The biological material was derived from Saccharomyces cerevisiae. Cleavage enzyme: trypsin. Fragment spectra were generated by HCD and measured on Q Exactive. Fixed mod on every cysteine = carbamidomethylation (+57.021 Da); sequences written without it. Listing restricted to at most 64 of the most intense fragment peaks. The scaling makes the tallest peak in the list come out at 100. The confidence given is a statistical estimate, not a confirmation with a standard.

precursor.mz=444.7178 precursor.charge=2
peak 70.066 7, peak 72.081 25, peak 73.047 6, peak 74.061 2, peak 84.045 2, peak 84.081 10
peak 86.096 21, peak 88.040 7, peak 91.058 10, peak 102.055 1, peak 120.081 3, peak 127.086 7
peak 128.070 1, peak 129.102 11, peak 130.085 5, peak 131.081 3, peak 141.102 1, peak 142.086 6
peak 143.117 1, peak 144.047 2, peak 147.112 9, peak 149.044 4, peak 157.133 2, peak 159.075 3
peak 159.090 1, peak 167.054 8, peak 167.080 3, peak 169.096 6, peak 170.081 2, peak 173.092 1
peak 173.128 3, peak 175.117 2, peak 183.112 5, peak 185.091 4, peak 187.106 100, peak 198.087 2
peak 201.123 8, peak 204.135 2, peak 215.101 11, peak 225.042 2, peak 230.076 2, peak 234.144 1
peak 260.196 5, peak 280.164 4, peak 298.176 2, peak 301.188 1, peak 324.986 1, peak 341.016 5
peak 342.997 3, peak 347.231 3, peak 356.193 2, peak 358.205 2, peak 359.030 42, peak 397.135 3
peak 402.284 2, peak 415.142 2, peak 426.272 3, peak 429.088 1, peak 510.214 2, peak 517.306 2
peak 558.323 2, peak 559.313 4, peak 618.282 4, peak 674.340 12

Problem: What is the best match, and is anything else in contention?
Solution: DVDDPSLK
Assignment confidence: 95%
Runners-up: none in contention

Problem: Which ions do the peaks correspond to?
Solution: 70.066 -> imm. P | 72.081 -> imm. V | 84.081 -> imm. K-NH3 | 86.096 -> imm. L/I | 88.040 -> a(1) | 129.102 -> y(1)-H2O | 130.085 -> y(1)-NH3 | 147.112 -> y(1) | 167.080 -> int PS-H2O | 173.128 -> int SL-CO | 183.112 -> int SL-H2O | 185.091 -> int PS | 187.106 -> a(2) | 201.123 -> int SL | 215.101 -> b(2) | 260.196 -> y(2) | 280.164 -> int PSL-H2O | 298.176 -> int PSL | 347.231 -> y(3) | 426.272 -> y(4)-H2O | 559.313 -> y(5) | 674.340 -> y(6)

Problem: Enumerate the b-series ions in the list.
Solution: b2.

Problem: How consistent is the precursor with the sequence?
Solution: Computed m/z 444.7191, giving -2.9 ppm error.

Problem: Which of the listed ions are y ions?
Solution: y1, y2, y3, y5 and y6.

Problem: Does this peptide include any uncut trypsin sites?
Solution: No, none.